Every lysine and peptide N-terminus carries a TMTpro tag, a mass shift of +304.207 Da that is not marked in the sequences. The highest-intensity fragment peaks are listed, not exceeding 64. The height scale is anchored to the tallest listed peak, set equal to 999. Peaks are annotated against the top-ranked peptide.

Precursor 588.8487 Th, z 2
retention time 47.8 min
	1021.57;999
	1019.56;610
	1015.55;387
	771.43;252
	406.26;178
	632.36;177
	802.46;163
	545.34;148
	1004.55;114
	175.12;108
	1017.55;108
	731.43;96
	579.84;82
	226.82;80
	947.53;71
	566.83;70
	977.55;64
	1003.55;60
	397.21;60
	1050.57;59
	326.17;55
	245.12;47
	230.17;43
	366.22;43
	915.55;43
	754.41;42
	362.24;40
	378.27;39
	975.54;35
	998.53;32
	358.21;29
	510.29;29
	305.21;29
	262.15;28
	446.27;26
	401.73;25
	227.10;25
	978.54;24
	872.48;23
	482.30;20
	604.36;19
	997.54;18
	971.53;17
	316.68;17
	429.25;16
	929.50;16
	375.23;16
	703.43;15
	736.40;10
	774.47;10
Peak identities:
y1 +R: 175.12
y2 +S: 262.15
y3 +L: 375.23
y4 +A: 446.27
y5 +V: 545.34
y7 +PE: 771.43
b1 +T: 406.26
b3 +PE: 632.36
b4 +V: 731.43
b5 +A: 802.46
b6 +L: 915.55
y2-NH3: 245.12
y3-NH3: 358.21
y4-NH3: 429.25
y7-NH3: 754.41
a1: 378.27
a3: 604.36
a4: 703.43
a5: 774.47
prec-H2O^2: 579.84
int PEV: 326.17
int PEVA: 397.21
int PEVAL: 510.29
whole tag: 305.21
First choice: TPEVALSR
Probability: 0.99
Precursor mass error: -0.5 ppm | Share of listed intensity explained: 36% | Bonds covered: 6 of 7 | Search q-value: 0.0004

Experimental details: Peptides were produced with trypsin as the protease. The data come from Orbitrap Fusion Lumos.